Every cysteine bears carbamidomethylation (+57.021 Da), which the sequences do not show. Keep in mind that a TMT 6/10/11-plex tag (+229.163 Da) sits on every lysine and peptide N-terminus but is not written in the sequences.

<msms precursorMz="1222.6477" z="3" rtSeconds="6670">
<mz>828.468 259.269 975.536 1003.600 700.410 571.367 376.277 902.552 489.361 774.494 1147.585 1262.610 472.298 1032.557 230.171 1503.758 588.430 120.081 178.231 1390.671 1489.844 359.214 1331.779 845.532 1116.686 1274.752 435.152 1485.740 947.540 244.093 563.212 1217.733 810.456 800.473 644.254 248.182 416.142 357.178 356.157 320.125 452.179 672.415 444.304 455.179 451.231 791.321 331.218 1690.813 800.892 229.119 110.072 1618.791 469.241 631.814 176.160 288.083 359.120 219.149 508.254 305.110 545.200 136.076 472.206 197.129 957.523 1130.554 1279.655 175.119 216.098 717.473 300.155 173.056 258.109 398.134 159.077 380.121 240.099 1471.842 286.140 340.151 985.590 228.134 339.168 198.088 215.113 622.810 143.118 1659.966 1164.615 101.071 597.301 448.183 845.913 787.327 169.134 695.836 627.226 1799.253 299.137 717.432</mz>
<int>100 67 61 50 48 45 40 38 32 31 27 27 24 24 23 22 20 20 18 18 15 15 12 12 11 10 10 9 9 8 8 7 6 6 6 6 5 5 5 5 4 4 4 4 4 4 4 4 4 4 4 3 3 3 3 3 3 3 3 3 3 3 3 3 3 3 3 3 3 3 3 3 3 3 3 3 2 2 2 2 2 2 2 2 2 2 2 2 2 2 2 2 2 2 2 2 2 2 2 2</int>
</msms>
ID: EIVEQFGDDQLDAFVAGIGTGGTITGAGEVLK
Confidence: 99%
Not ruled out: none close
Modifications: only the fixed ones
Chemical formula: C157[13C]8H263N37[15N]2O54
Calculated mass: 3664.9242 Da
Precursor error: -0.8 ppm
Explained intensity: 81%
Cleavages seen: 26 of 31
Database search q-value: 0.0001
Source protein: Cysteine synthase (cysK, P37887)
Protein positions: 161-192
Residues the ladder does not order: A13-A16, G17-I18, G19-T20
Ions assigned: 101.07 (imm Q); 120.08 (imm F); 159.08 (internal GT); 173.06 (internal GD); 198.09 (internal GTG-H2O); 216.10 (internal GTG); 228.13 (internal VAG); 229.12 (internal VE); 230.17 (whole tag); 240.10 (internal EQ-H2O); 244.09 (internal DQ); 258.11 (internal EQ); 286.14 (internal GEV); 288.08 (internal GDD); 300.16 (internal LDA); 320.13 (internal FGD); 331.22 (a1); 339.17 (internal VEQ-H2O); 357.18 (internal VEQ); 359.12 (internal DDQ); 359.21 (b1); 376.28 (y1); 416.14 (internal GDDQ); 435.15 (internal FGDD); 444.30 (a2); 448.18 (internal QFGD); 472.21 (internal DDQL); 472.30 (b2); 489.36 (y2); 571.37 (b3); 588.43 (y3); 672.42 (a4); 700.41 (b4); 717.47 (y4); 774.49 (y5); 800.47 (a5); 810.46 (b5-H2O); 828.47 (b5); 845.53 (y6); 902.55 (y7); 947.54 (a6); 957.52 (b6-H2O); 975.54 (b6); 985.59 (y8-H2O); 1003.60 (y8); 1032.56 (b7); 1116.69 (y9); 1130.55 (b8-NH3); 1147.59 (b8); 1217.73 (y10); 1262.61 (b9); 1274.75 (y11); 1331.78 (y12); 1390.67 (b10); 1471.84 (y14-H2O); 1485.74 (b11-H2O); 1489.84 (y14); 1503.76 (b11); 1618.79 (b12); 1659.97 (y16)

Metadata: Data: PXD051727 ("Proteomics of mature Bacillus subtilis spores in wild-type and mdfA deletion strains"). This one is from Bacillus subtilis PY79. Conditions of this sample: strain: PY79; material: mature spores; extract: high pH reversed-phase peptide fraction; fraction: 4. The peptides result from digestion with trypsin. Mass spectrometer used: Orbitrap Fusion.